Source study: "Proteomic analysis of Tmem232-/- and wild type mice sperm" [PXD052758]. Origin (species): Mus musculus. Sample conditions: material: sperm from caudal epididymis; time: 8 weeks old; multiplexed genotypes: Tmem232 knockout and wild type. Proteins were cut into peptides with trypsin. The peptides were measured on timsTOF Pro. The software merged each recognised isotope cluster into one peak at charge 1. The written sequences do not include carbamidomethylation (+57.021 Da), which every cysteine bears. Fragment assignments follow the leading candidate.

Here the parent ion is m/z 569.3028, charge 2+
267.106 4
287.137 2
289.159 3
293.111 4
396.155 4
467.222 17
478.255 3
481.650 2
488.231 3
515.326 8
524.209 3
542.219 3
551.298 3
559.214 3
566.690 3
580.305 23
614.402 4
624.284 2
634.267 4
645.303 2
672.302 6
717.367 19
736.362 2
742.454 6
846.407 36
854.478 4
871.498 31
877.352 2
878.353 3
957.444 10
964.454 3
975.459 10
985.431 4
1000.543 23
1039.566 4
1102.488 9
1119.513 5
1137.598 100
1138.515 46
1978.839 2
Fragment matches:
mz,ion
289.16,y2 +NR
515.33,y4 +LI
614.40,y5 +V
742.45,y6 +Q
871.50,y7 +E
1000.54,y8 +E
267.11,b2 +HE
396.16,b3 +E
524.21,b4 +Q
736.36,b6 +VL
854.48,y7-NH3
1137.60,p
Leading candidate: HEEQVLINR
Match confidence: near certain, 99%
Formula: C48H80N16O16; Intensity explained: 45%; Bonds covered: 7 of 8; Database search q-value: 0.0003; Protein's organism: Mus musculus; Observed mass: 1136.591 Da; Order not shown by the fragments: N8-R9